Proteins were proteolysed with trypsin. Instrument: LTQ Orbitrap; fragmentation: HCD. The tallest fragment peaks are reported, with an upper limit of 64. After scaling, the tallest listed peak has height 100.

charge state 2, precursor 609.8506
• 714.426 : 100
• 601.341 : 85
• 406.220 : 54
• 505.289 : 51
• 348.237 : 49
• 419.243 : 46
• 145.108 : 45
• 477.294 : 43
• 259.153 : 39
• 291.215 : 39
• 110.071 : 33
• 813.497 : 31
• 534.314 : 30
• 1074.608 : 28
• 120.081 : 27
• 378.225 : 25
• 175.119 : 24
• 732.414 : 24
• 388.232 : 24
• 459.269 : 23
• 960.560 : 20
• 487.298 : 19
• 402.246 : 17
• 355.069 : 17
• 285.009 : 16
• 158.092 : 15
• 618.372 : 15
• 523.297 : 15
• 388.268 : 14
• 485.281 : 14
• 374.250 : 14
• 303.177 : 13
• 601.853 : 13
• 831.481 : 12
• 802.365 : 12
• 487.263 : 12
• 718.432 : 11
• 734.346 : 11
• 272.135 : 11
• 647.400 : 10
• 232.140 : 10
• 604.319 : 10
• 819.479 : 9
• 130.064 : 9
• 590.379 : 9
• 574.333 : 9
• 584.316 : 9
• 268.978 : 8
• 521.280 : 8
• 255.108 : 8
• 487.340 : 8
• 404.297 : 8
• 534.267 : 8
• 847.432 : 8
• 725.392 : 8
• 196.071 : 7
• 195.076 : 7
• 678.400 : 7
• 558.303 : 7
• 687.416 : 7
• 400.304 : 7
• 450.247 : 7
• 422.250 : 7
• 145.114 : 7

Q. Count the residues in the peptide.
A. Its length is 9 residues.

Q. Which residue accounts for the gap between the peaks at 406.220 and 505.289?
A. Peak-to-peak difference 99.069; matches valine (V), residue mass 99.068.

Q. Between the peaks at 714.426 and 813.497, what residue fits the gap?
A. The match is valine (V): gap 99.071, residue mass 99.068.

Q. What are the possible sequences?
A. {"[iTRAQ4plex]-NFVINVVNR": "90%"}

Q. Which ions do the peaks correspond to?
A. 120.081 -> immonium F, 145.108 -> cleaved tag, 158.092 -> y_1-NH3, 175.119 -> y_1, 259.153 -> b_1, 272.135 -> y_2-NH3, 378.225 -> a_2, 388.232 -> y_3, 406.220 -> b_2, 477.294 -> a_3, 487.298 -> y_4, 505.289 -> b_3, 584.316 -> y_5-NH3, 590.379 -> a_4, 601.341 -> y_5, 618.372 -> b_4, 714.426 -> y_6, 732.414 -> b_5, 813.497 -> y_7, 831.481 -> b_6, 960.560 -> y_8